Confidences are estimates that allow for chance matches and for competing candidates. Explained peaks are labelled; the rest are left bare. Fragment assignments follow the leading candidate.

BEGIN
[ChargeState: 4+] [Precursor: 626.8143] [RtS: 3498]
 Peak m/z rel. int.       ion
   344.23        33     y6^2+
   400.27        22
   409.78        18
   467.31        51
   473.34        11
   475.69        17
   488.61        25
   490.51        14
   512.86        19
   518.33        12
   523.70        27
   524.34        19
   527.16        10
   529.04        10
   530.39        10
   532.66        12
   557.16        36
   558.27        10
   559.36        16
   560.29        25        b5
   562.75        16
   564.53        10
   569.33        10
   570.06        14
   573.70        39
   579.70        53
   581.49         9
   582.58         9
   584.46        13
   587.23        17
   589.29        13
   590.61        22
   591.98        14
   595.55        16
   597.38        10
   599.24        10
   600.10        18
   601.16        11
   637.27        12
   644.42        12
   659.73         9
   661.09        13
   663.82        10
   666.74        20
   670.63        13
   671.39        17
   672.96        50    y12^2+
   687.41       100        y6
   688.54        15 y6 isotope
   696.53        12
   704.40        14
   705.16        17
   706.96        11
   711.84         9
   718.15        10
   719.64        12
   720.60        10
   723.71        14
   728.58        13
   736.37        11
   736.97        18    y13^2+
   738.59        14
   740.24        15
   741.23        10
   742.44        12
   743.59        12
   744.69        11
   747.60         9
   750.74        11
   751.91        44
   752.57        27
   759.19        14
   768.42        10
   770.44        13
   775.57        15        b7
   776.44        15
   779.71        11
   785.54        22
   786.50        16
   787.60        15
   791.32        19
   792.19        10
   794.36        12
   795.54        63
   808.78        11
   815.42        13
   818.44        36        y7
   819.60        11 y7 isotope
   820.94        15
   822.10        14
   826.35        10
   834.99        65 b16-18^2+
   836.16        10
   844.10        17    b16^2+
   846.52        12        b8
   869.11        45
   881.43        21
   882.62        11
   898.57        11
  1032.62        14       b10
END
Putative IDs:
1) FIIGESQAGEQPTQTVMPGQVMR (high, 90%)
Mods: none
Molecular formula: C107H174N30O35S2
Monoisotopic mass: 2503.2199 Da
Precursor error: +3.3 ppm
Matched intensity: 22%
Backbone bonds with an ion: 7 of 22
Order not fixed by the main ion series: F1-E5, S6-Q7, G9-E10, P12-V16, P18-R23

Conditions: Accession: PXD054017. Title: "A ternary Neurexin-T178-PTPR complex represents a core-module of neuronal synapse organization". The study's record names Mus musculus and Rattus norvegicus. The sample: material: brain membrane fraction; treatment: control IgG affinity purification; method: Orbitrap Elite, CID top10. Digested with trypsin. Fragmentation mode: CID. MS2 resolution: low (0.5 m/z tolerance).